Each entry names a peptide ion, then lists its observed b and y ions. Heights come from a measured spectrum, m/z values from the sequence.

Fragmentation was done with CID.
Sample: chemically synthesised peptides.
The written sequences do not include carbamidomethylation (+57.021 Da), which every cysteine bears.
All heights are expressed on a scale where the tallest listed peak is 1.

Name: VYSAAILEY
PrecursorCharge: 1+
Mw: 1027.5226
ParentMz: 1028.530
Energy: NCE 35
peaks:
- {peak_mz: 311.124, height: 0.01, assignment: "y2"}
- {peak_mz: 424.208, height: 0.11, assignment: "y3"}
- {peak_mz: 492.245, height: 0.07, assignment: "b5"}
- {peak_mz: 537.292, height: 0.19, assignment: "y4"}
- {peak_mz: 605.329, height: 0.49, assignment: "b6"}
- {peak_mz: 608.329, height: 0.02, assignment: "y5"}
- {peak_mz: 679.366, height: 0.03, assignment: "y6"}
- {peak_mz: 718.413, height: 0.42, assignment: "b7"}
- {peak_mz: 766.398, height: 0.05, assignment: "y7"}
- {peak_mz: 847.456, height: 1.00, assignment: "b8"}

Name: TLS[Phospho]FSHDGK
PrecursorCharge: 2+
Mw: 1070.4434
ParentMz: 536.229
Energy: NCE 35
peaks:
- {peak_mz: 204.134, height: 0.52, assignment: "y2"}
- {peak_mz: 215.139, height: 0.50, assignment: "b2"}
- {peak_mz: 272.130, height: 0.01, assignment: "y5²⁺"}
- {peak_mz: 319.161, height: 0.19, assignment: "y3"}
- {peak_mz: 345.664, height: 0.02, assignment: "y6²⁺"}
- {peak_mz: 377.152, height: 0.02, assignment: "b6²⁺"}
- {peak_mz: 382.137, height: 0.10, assignment: "b3"}
- {peak_mz: 429.163, height: 1.00, assignment: "y7²⁺"}
- {peak_mz: 434.665, height: 0.02, assignment: "b7²⁺"}
- {peak_mz: 456.220, height: 0.15, assignment: "y4"}
- {peak_mz: 463.176, height: 0.03, assignment: "b8²⁺"}
- {peak_mz: 485.705, height: 0.12, assignment: "y8²⁺"}
- {peak_mz: 529.206, height: 0.02, assignment: "b4"}
- {peak_mz: 543.252, height: 0.21, assignment: "y5"}
- {peak_mz: 616.238, height: 0.02, assignment: "b5"}
- {peak_mz: 690.321, height: 0.51, assignment: "y6"}
- {peak_mz: 753.297, height: 0.10, assignment: "b6"}
- {peak_mz: 857.319, height: 0.96, assignment: "y7"}
- {peak_mz: 868.324, height: 0.43, assignment: "b7"}
- {peak_mz: 925.345, height: 0.04, assignment: "b8"}

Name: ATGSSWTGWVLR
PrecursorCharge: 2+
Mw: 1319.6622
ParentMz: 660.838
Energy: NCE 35
peaks:
- {peak_mz: 288.203, height: 0.21, assignment: "y2"}
- {peak_mz: 317.146, height: 0.08, assignment: "b4"}
- {peak_mz: 387.271, height: 0.56, assignment: "y3"}
- {peak_mz: 404.178, height: 0.07, assignment: "b5"}
- {peak_mz: 459.253, height: 0.02, assignment: "y7²⁺"}
- {peak_mz: 502.769, height: 0.03, assignment: "y8²⁺"}
- {peak_mz: 546.285, height: 0.05, assignment: "y9²⁺"}
- {peak_mz: 573.351, height: 0.25, assignment: "y4"}
- {peak_mz: 574.796, height: 0.28, assignment: "y10²⁺"}
- {peak_mz: 590.257, height: 0.15, assignment: "b6"}
- {peak_mz: 625.320, height: 0.13, assignment: "y11²⁺"}
- {peak_mz: 630.372, height: 0.90, assignment: "y5"}
- {peak_mz: 691.305, height: 0.10, assignment: "b7"}
- {peak_mz: 731.420, height: 1.00, assignment: "y6"}
- {peak_mz: 748.326, height: 0.05, assignment: "b8"}
- {peak_mz: 917.499, height: 0.73, assignment: "y7"}
- {peak_mz: 934.405, height: 0.16, assignment: "b9"}
- {peak_mz: 1004.531, height: 0.46, assignment: "y8"}
- {peak_mz: 1033.474, height: 0.13, assignment: "b10"}
- {peak_mz: 1091.563, height: 0.11, assignment: "y9"}
- {peak_mz: 1146.558, height: 0.12, assignment: "b11"}
- {peak_mz: 1148.585, height: 0.28, assignment: "y10"}